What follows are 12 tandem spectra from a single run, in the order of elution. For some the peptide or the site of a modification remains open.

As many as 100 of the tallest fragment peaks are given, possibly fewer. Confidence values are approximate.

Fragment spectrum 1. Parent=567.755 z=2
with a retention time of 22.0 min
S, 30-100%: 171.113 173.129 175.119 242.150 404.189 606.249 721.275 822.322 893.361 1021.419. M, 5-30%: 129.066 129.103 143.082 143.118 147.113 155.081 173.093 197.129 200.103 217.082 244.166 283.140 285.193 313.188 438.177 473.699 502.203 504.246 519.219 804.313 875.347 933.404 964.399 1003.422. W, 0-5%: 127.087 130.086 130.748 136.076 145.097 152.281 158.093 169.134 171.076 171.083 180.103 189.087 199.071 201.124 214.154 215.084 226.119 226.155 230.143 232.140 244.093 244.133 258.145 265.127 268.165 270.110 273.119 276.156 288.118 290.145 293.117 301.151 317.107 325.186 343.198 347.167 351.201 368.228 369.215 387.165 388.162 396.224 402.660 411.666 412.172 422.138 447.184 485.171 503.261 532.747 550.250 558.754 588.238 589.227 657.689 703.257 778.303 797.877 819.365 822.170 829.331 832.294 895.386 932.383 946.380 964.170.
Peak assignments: 175.119 -> y1 +R, 290.145 -> y2 +D, 404.189 -> y3 +N, 519.219 -> y4 +D, 606.249 -> y5 +S, 721.275 -> y6 +D, 822.322 -> y7 +T, 411.666 -> y7++, 893.361 -> y8 +A, 447.184 -> y8++, 964.399 -> y9 +A, 1021.419 -> y10 +G, 171.113 -> b2 +LG, 242.150 -> b3 +A, 313.188 -> b4 +A, 158.093 -> y1-NH3, 273.119 -> y2-NH3, 387.165 -> y3-NH3, 588.238 -> y5-H2O, 589.227 -> y5-NH3, 804.313 -> y7-H2O, 402.660 -> y7-H2O++, 875.347 -> y8-H2O, 438.177 -> y8-H2O++, 946.380 -> y9-H2O, 473.699 -> y9-H2O++, 502.203 -> y10-H2O++, 396.224 -> b5-H2O, 143.118 -> a2, 214.154 -> a3, 285.193 -> a4, 558.754 -> precursor-H2O++, 129.066 -> internal-GA, 143.082 -> internal-AA, 145.097 -> internal-AT-CO, 155.081 -> internal-AT-H2O, 173.093 -> internal-AT, 189.087 -> internal-TD-CO, 199.071 -> internal-TD-H2O, 200.103 -> internal-GAA, 217.082 -> internal-TD, 270.110 -> internal-ATD-H2O, 288.118 -> internal-ATD, 301.151 -> internal-GAAT, 317.107 -> internal-SDN
Candidate sequences:
#1 LGAATDSDNDR | 0.99

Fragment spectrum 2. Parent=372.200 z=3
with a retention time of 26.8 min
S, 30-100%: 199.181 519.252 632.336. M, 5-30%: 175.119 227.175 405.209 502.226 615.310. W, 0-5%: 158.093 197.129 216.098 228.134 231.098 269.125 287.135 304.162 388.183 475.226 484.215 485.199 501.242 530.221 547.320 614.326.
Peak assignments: 175.119 -> y1 +R, 547.320 -> y5, 158.093 -> y1-NH3
Candidate sequences:
#1 ELTSHTATVR | 0.60

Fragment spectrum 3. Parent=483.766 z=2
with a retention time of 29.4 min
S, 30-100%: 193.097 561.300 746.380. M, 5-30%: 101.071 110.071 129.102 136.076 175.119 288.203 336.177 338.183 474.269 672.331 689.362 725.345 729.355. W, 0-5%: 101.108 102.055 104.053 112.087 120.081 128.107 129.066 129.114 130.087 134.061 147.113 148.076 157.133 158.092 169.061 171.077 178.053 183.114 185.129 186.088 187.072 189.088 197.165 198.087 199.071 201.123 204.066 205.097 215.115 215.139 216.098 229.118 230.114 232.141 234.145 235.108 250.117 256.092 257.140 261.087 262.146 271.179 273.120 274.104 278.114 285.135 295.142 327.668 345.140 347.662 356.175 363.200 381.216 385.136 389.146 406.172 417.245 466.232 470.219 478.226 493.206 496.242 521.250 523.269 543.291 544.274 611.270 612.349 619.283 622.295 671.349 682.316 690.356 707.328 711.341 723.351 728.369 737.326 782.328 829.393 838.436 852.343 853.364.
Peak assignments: 147.113 -> y1 +K, 234.145 -> y2 +S, 381.216 -> y3 +F, 496.242 -> y4 +D, 725.345 -> y6 +TQ, 838.436 -> y7 +I, 129.102 -> y1-H2O, 130.087 -> y1-NH3, 363.200 -> y3-H2O, 478.226 -> y4-H2O, 707.328 -> y6-H2O, 101.108 -> a1, 101.071 -> imm Q, 120.081 -> imm F
Candidate sequences:
#1 KITQDFSK | 0.90

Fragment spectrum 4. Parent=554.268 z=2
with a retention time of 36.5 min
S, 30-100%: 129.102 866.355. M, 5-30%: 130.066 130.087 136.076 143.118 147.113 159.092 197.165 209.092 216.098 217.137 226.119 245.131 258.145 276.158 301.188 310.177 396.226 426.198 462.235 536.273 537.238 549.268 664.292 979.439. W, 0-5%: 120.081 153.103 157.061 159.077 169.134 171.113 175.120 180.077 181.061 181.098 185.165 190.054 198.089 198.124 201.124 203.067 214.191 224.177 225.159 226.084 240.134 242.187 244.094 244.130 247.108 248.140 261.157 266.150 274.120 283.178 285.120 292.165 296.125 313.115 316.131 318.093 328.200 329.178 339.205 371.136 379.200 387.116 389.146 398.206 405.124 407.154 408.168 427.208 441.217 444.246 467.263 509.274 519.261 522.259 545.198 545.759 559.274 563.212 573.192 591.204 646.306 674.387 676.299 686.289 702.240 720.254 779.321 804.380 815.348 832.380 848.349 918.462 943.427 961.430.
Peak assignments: 147.113 -> y1 +K, 276.158 -> y2 +E, 462.235 -> y3 +W, 549.268 -> y4 +S, 664.292 -> y5 +D, 779.321 -> y6 +D, 866.355 -> y7 +S, 979.439 -> y8 +L, 242.187 -> b2 +KL, 444.246 -> b4 +SD, 559.274 -> b5 +D, 646.306 -> b6 +S, 832.380 -> b7 +W, 961.430 -> b8 +E, 129.102 -> y1-H2O, 130.087 -> y1-NH3, 258.145 -> y2-H2O, 848.349 -> y7-H2O, 224.177 -> b2-H2O, 225.159 -> b2-NH3, 214.191 -> a2, 545.759 -> precursor-NH3++, 318.093 -> internal-SDD, 371.136 -> internal-DSW-H2O, 389.146 -> internal-DSW, 405.124 -> internal-SDDS, 159.092 -> imm W
Candidate sequences:
#1 KLSDDSWEK | 0.99

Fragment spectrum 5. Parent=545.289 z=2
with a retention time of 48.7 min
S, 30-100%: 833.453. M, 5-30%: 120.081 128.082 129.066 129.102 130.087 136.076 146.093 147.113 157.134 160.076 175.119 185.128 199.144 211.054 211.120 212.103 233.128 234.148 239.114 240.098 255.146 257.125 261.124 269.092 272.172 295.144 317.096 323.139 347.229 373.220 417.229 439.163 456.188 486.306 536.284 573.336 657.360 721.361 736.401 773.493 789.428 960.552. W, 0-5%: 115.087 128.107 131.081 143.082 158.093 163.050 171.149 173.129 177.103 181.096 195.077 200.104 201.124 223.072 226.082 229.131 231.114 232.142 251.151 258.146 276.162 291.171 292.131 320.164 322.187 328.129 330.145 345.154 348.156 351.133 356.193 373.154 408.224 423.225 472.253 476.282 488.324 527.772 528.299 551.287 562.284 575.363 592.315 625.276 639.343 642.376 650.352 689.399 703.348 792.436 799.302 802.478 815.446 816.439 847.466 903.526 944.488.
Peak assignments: 175.119 -> y1 +R, 272.172 -> y2 +P, 373.220 -> y3 +T, 486.306 -> y4 +I, 573.336 -> y5 +S, 736.401 -> y6 +Y, 833.453 -> y7 +P, 417.229 -> y7++, 257.125 -> b2 +QQ, 158.093 -> y1-NH3, 255.146 -> y2-NH3, 356.193 -> y3-NH3, 815.446 -> y7-H2O, 408.224 -> y7-H2O++, 944.488 -> y8-NH3, 472.253 -> y8-H2O++, 239.114 -> b2-H2O, 240.098 -> b2-NH3, 229.131 -> a2, 536.284 -> precursor-H2O++, 330.145 -> internal-PYS-H2O, 348.156 -> internal-PYS, 562.284 -> internal-PYSIT, 136.076 -> imm Y
Candidate sequences:
#1 QQPYSITPR | 0.99

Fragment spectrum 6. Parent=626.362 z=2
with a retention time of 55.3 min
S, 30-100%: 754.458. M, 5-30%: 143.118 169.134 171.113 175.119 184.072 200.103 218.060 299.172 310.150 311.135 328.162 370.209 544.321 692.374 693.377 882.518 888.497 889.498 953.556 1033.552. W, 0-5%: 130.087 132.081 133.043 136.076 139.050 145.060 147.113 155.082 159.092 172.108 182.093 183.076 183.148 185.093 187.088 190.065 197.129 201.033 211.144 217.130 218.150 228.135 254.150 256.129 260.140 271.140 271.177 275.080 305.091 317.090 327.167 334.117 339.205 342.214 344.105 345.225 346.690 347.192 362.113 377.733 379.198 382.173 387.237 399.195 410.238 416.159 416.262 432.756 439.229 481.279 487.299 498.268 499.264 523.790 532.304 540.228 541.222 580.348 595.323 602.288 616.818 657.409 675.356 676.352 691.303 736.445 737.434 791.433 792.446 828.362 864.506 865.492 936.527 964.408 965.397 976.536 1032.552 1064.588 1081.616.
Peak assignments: 175.119 -> y1 +R, 345.225 -> y3 +AV, 416.262 -> y4 +A, 487.299 -> y5 +A, 544.321 -> y6 +G, 657.409 -> y7 +L, 754.458 -> y8 +P, 377.733 -> y8++, 882.518 -> y9 +Q, 953.556 -> y10 +A, 1081.616 -> y11 +Q, 171.113 -> b2 +AV, 299.172 -> b3 +Q, 370.209 -> b4 +A, 498.268 -> b5 +Q, 595.323 -> b6 +P, 737.434 -> y8-NH3, 865.492 -> y9-NH3, 936.527 -> y10-NH3, 1064.588 -> y11-NH3, 889.498 -> b10-H2O, 143.118 -> a2, 271.177 -> a3, 342.214 -> a4, 172.108 -> internal-QA-CO, 183.148 -> internal-PL-CO, 200.103 -> internal-QA, 211.144 -> internal-PL, 228.135 -> internal-VQ, 271.140 -> internal-GAAA, 328.162 -> internal-QAQ, 339.205 -> internal-QPL, 410.238 -> internal-AQPL, 481.279 -> internal-PLGAAA
Candidate sequences:
#1 AVQAQPLGAAAVR | 0.99

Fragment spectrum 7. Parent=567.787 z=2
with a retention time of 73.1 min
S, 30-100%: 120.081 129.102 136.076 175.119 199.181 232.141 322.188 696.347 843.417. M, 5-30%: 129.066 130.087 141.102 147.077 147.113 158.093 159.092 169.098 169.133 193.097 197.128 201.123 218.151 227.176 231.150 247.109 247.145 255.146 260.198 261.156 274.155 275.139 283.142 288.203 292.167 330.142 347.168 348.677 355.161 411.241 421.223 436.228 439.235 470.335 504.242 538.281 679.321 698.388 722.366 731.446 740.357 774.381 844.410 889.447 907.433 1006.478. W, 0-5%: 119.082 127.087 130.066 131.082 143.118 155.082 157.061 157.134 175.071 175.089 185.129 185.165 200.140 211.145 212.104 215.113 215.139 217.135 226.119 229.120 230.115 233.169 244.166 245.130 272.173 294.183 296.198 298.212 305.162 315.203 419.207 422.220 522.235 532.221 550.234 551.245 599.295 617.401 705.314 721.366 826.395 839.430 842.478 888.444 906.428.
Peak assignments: 175.119 -> y1 +R, 322.188 -> y2 +F, 436.228 -> y3 +N, 599.295 -> y4 +Y, 696.347 -> y5 +P, 348.677 -> y5++, 843.417 -> y6 +F, 1006.478 -> y7 +Y, 292.167 -> b2 +KY, 439.235 -> b3 +F, 158.093 -> y1-NH3, 305.162 -> y2-NH3, 419.207 -> y3-NH3, 679.321 -> y5-NH3, 826.395 -> y6-NH3, 274.155 -> b2-H2O, 275.139 -> b2-NH3, 421.223 -> b3-H2O, 411.241 -> a3, 522.235 -> internal-FPYN, 120.081 -> imm F, 136.076 -> imm Y
Candidate sequences:
#1 KYFPYNFR | 0.90

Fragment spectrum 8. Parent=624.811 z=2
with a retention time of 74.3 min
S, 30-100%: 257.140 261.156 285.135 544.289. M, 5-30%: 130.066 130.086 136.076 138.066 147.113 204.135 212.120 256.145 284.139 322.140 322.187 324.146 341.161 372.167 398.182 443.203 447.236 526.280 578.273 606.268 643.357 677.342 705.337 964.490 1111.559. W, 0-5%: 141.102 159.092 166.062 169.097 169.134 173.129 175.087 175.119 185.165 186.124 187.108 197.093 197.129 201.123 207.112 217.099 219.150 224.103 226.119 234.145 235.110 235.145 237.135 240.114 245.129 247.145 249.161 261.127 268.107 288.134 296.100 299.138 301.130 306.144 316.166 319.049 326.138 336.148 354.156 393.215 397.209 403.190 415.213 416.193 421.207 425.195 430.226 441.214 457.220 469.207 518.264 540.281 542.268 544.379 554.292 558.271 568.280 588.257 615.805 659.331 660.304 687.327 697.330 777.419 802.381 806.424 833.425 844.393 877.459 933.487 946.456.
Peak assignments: 147.113 -> y1 +K, 204.135 -> y2 +G, 261.156 -> y3 +G, 447.236 -> y4 +W, 544.289 -> y5 +P, 643.357 -> y6 +V, 806.424 -> y7 +Y, 877.459 -> y8 +A, 964.490 -> y9 +S, 1111.559 -> y10 +F, 285.135 -> b2 +HF, 372.167 -> b3 +S, 443.203 -> b4 +A, 606.268 -> b5 +Y, 705.337 -> b6 +V, 130.086 -> y1-NH3, 186.124 -> y2-H2O, 187.108 -> y2-NH3, 354.156 -> b3-H2O, 425.195 -> b4-H2O, 588.257 -> b5-H2O, 687.327 -> b6-H2O, 257.140 -> a2, 415.213 -> a4, 578.273 -> a5, 677.342 -> a6, 615.805 -> precursor-H2O++, 169.134 -> internal-VP-CO, 197.129 -> internal-VP, 207.112 -> internal-FS-CO, 217.099 -> internal-FS-H2O, 235.110 -> internal-FS, 256.145 -> internal-PW-CO, 284.139 -> internal-PW, 288.134 -> internal-FSA-H2O, 301.130 -> internal-WGG, 306.144 -> internal-FSA, 322.140 -> internal-SAY, 341.161 -> internal-PWG, 398.182 -> internal-PWGG, 421.207 -> internal-SAYV, 469.207 -> internal-FSAY, 136.076 -> imm Y, 159.092 -> imm W
Candidate sequences:
#1 HFSAYVPWGGK | 0.99

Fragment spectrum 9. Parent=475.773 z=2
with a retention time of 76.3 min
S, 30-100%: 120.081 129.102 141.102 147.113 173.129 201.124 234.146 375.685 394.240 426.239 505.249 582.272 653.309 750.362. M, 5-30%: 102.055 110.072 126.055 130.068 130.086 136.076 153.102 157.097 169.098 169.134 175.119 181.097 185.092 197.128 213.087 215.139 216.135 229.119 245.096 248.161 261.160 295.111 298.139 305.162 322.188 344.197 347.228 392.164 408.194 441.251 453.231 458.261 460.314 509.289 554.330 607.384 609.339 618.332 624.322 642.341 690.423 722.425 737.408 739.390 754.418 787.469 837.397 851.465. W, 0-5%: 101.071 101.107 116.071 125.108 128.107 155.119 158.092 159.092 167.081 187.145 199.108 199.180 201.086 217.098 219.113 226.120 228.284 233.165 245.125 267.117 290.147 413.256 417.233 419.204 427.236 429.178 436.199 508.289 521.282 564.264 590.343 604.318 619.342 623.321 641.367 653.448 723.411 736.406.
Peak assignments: 147.113 -> y1 +K, 234.146 -> y2 +S, 347.228 -> y3 +I, 460.314 -> y4 +I, 607.384 -> y5 +F, 754.418 -> y6 +M(+15.99), 851.465 -> y7 +P, 426.239 -> y7++, 197.128 -> b2 +VP, 604.318 -> b5 +M(+15.99)FI, 129.102 -> y1-H2O, 130.086 -> y1-NH3, 216.135 -> y2-H2O, 690.423 -> y6-CH4SO, 736.406 -> y6-H2O, 787.469 -> y7-CH4SO, 394.240 -> y7-CH4SO++, 417.233 -> y7-H2O++, 427.236 -> b4-CH4SO, 169.134 -> a2, 392.164 -> internal-PM(+15.99)F, 408.194 -> internal-M(+15.99)FI, 505.249 -> internal-PM(+15.99)FI, 521.282 -> internal-M(+15.99)FII, 618.332 -> internal-PM(+15.99)FII, 101.107 -> imm K, 120.081 -> imm F
Candidate sequences:
#1 VPM(+15.99)FIISK | 0.99
Likely interfering peptide: ISPAEMFR (2+, m/z 475.74): 175.119 -> y1, 201.124 -> b2, 322.188 -> y2, 453.231 -> y3, 582.272 -> y4, 653.309 -> y5, 750.362 -> y6, 837.397 -> y7

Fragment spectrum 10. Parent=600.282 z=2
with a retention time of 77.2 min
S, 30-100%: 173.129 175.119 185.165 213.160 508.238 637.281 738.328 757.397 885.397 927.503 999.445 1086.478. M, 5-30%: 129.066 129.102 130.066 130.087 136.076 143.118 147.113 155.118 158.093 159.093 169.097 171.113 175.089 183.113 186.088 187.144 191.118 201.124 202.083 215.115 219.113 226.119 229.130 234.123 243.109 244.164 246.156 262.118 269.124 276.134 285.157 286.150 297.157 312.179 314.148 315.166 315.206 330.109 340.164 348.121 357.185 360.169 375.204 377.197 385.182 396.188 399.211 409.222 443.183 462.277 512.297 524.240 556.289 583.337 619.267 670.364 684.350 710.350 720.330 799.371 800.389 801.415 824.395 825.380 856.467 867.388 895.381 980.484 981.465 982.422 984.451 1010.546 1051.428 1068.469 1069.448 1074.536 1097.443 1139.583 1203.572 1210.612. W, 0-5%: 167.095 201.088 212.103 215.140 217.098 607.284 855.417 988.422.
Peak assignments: 175.119 -> y1 +R, 246.156 -> y2 +A, 377.197 -> y3 +M, 508.238 -> y4 +M, 637.281 -> y5 +E, 738.328 -> y6 +T, 885.397 -> y7 +F, 999.445 -> y8 +N, 1086.478 -> y9 +S, 201.124 -> b2 +LS, 315.166 -> b3 +N, 158.093 -> y1-NH3, 229.130 -> y2-NH3, 360.169 -> y3-NH3, 619.267 -> y5-H2O, 867.388 -> y7-H2O, 982.422 -> y8-NH3, 1068.469 -> y9-H2O, 1069.448 -> y9-NH3, 183.113 -> b2-H2O, 297.157 -> b3-H2O, 173.129 -> a2
Candidate sequences:
#1 LSNFTEMMAR | 0.99

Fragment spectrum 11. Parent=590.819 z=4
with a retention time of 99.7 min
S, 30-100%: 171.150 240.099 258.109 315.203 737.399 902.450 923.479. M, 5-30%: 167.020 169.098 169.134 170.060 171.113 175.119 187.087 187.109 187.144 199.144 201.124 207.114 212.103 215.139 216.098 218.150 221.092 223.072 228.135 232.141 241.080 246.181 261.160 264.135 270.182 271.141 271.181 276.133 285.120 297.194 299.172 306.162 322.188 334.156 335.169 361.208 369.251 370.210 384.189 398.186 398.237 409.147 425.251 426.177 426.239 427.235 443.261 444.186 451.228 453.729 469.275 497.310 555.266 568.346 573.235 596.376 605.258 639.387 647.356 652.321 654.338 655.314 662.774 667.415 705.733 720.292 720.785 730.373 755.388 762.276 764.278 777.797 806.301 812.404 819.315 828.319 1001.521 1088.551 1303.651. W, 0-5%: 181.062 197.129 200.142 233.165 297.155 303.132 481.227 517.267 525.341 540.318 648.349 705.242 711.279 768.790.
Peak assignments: 175.119 -> y1 +R, 555.266 -> y5, 654.338 -> y6 +V, 755.388 -> y7 +T, 902.450 -> y8 +F, 1001.521 -> y9 +V, 1088.551 -> y10 +S, 1303.651 -> y12 +SQ, 652.321 -> y12++, 730.373 -> y14++ +GV, 199.144 -> b2 +VV, 270.182 -> b3 +A, 369.251 -> b4 +V, 525.341 -> b6 +VG, 596.376 -> b7 +A, 667.415 -> b8 +A, 171.150 -> a2, 228.135 -> internal-VGA, 271.141 -> internal-GAAA, 285.120 -> internal-SQS-H2O, 299.172 -> internal-VGAA, 303.132 -> internal-SQS
Candidate sequences:
#1 VVAVVGAAAYGVSQSVFTVEGGHR | 0.90

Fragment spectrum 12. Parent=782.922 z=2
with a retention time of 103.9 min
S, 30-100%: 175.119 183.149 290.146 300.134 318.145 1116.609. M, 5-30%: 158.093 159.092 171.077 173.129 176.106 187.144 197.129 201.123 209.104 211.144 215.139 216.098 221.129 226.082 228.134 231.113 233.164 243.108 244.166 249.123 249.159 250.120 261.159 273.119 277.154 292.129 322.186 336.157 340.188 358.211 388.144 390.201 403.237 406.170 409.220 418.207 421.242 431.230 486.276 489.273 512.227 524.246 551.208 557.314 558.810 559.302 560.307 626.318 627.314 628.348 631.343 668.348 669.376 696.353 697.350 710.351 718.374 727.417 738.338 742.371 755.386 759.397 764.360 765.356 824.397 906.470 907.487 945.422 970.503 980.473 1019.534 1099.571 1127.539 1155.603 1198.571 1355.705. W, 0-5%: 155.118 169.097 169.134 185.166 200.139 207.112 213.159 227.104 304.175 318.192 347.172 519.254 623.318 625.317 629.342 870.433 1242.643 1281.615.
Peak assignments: 390.201 -> y3 +NEK, 489.273 -> y4 +V, 560.307 -> y5 +A, 631.343 -> y6 +A, 759.397 -> y7 +Q, 906.470 -> y8 +F, 1019.534 -> y9 +I, 1116.609 -> y10 +P, 558.810 -> y10++, 249.123 -> b2 +FT, 336.157 -> b3 +S, 742.371 -> y7-NH3, 1099.571 -> y10-NH3, 231.113 -> b2-H2O, 318.145 -> b3-H2O, 431.230 -> b4-H2O, 221.129 -> a2, 347.172 -> internal-FQA, 358.211 -> internal-PIF, 418.207 -> internal-FQAA, 486.276 -> internal-PIFQ, 557.314 -> internal-PIFQA, 628.348 -> internal-PIFQAA
Candidate sequences:
#1 FTSIPIFQAAVNEK | 0.99

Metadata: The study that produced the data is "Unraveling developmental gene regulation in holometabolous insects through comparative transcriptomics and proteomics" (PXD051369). The sample analysed here came from Bombyx mori. Conditions of this sample: material: whole animal; time: egg, freshly laid (white); stage: egg. The protease used was trypsin. The spectra come from Orbitrap Exploris 480, and fragmentation was by HCD.